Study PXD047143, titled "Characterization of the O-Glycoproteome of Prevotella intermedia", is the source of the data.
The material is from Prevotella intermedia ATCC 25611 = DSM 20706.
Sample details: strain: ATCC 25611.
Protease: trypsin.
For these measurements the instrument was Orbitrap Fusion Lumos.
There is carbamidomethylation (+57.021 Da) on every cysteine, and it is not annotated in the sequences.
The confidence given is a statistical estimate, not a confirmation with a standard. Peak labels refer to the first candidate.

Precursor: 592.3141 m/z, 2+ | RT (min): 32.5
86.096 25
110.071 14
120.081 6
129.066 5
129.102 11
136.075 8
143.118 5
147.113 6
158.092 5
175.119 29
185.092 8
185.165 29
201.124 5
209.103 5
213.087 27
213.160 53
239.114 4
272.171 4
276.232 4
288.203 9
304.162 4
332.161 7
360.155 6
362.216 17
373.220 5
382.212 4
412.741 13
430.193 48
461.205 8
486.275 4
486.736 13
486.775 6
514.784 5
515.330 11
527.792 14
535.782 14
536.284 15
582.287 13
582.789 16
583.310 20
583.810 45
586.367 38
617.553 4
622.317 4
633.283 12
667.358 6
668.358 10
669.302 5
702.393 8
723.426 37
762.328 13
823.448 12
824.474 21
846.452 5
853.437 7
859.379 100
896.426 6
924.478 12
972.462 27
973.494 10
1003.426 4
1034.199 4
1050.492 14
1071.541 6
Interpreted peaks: [(175.119, "y1"), (288.203, "y2"), (515.330, "y4"), (586.367, "y5"), (723.426, "y6"), (362.216, "y6^2+"), (824.474, "y7"), (412.741, "y7^2+"), (486.275, "y8^2+"), (514.784, "y9^2+"), (213.087, "b2"), (360.155, "b3"), (461.205, "b4"), (669.302, "b6"), (896.426, "b8"), (158.092, "y1-17"), (185.092, "a2"), (332.161, "a3"), (583.310, "prec-18^2+"), (209.103, "internal HA"), (239.114, "internal TH"), (86.096, "immonium L/I"), (110.071, "immonium H"), (120.081, "immonium F")]
Peptide: [Delta:H(2)C(2)]-EGFTHANIIR - 0.80
Observed mass: 1182.614 Da